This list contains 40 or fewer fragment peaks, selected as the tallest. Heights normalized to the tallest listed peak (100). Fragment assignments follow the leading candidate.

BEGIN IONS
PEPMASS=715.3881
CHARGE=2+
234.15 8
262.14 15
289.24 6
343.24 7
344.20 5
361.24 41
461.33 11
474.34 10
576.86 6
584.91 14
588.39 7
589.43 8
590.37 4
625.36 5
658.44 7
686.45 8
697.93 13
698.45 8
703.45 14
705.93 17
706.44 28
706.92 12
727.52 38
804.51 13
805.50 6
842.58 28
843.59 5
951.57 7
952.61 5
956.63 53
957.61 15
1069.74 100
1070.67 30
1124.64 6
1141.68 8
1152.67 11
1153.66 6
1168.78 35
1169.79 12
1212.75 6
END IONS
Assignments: 289.24 (y3), 727.52 (y7), 842.58 (y8), 956.63 (y9), 1069.74 (y10), 1168.78 (y11), 584.91 (y11(2+)), 658.44 (y12(2+)), 262.14 (b2), 361.24 (b3), 474.34 (b4), 588.39 (b5), 703.45 (b6), 1141.68 (b10), 1212.75 (b11), 343.24 (b3-18), 686.45 (b6-17), 1124.64 (b10-17), 234.15 (a2), 706.44 (p-18(2+)), 843.59 (y8 iso1), 957.61 (y9 iso1), 1070.67 (y10 iso1), 1169.79 (y11 iso1)
Leading candidate: NFVLNDPDLLAAK [0.99]
Modified residues: none
Chemical formula: C65H104N16O20
Monoisotopic mass: 1428.7613 Da
Precursor mass error: +0.3 ppm
Matched intensity: 78%
From protein: Uncharacterized protein (BAE27_07920, A0A1E7YMT3)
Position in protein: 43-55
Species: Acidithiobacillus caldus
Residues whose order the peaks leave open: P7-L10, A12-K13

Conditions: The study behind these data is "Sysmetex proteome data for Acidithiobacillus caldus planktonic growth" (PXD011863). The biological material was derived from Acidithiobacillus caldus. Recorded for this sample: material: planktonic cells. Enzyme: trypsin. MS used: LTQ Orbitrap Elite. Fragment m/z values are accurate only to about 0.5.